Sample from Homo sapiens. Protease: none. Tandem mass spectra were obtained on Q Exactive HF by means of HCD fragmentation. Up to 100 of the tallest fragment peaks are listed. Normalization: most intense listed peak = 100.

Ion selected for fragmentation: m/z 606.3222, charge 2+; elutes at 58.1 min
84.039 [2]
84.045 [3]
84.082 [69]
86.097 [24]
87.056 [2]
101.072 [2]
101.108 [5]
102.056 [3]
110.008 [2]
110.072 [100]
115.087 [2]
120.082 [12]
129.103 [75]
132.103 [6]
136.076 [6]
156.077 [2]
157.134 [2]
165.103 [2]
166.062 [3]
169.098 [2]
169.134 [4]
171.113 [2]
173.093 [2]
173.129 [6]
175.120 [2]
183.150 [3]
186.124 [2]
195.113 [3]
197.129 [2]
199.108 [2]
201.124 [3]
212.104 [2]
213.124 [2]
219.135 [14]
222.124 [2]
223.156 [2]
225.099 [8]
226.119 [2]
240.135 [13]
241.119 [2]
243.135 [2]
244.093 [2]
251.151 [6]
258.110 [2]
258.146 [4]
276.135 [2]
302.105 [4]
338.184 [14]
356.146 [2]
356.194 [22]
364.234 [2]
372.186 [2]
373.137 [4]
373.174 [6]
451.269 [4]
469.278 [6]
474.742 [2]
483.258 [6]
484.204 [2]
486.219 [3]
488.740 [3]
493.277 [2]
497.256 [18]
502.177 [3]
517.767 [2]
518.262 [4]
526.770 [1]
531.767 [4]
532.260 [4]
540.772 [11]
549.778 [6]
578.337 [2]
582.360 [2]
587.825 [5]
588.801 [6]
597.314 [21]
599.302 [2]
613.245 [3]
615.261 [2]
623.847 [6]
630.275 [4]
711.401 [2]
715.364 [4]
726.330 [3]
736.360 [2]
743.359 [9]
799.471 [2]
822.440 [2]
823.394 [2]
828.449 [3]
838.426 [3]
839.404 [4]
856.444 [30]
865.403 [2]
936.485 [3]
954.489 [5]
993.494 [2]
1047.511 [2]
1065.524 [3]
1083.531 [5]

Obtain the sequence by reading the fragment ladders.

For the precursor at m/z 606.3222 in charge state 2+, the neutral mass is 1210.630 Da.

y-ion ladder, read starting at the C-terminus, from H2O plus a proton (19.018):
y1 132.103: +113.085 = L/I
y2 219.135: +87.032 = S
y3 356.194: +137.059 = H
y4 469.278: +113.084 = L/I
y5 582.360: +113.082 = L/I
y6 711.401: +129.041 = E
y8 954.489: +243.088 = possibly D + Q, or E + N, or G + W
y9 1083.531: +129.042 = E
MH+ minus the last y ion: 128.11 = K

b fragments, read from the N-terminus, starting with one proton (1.007):
b2 258.146: +257.139 = possibly E + K, or R + T
b3 373.174: +115.028 = D
b5 630.275: +257.101 = possibly A + W, or E + Q
b6 743.359: +113.084 = L/I
b7 856.444: +113.085 = L/I
Step from the final b ion to the whole peptide (MH+ - H2O): 337.18 = a stretch that the mass alone does not identify

b 373.174 plus y 711.401 differs from the neutral mass plus two protons by 128.07 = Q

Sequence matched: KEDQEILHSL (theoretical mass 1210.619 Da). Telling L from I takes more than these masses.

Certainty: high, 99%
Peak labels:
132.103: y1+
219.135: y2+
356.194: y3+
469.278: y4+
582.360: y5+
711.401: y6+
954.489: y8+
1083.531: y9+
258.146: b2+
373.174: b3+
630.275: b5+
743.359: b6+
372.186: b6++
856.444: b7+
497.256: b8++
540.772: b9++
201.124: y2-H2O+
338.184: y3-H2O+
451.269: y4-H2O+
822.440: y7-NH3+
936.485: y8-H2O+
1065.524: y9-H2O+
240.135: b2-H2O+
241.119: b2-NH3+
356.146: b3-NH3+
484.204: b4-NH3+
613.245: b5-NH3+
726.330: b6-NH3+
838.426: b7-H2O+
488.740: b8-NH3++
531.767: b9-H2O++
532.260: b9-NH3++
101.108: a1+
715.364: a6+
828.449: a7+
597.314: parent-H2O++
223.156: int. LH-CO
225.099: int. HS
243.135: int. EI
244.093: int. DQ
251.151: int. LH
258.110: int. QE
364.234: int. ILH
373.137: int. EDQ
486.219: int. DQEI
493.277: int. EILH
502.177: int. EDQE
84.045: imm E-H2O
84.082: imm K-NH3
86.097: imm L/I
101.072: imm Q
102.056: imm E
110.072: imm H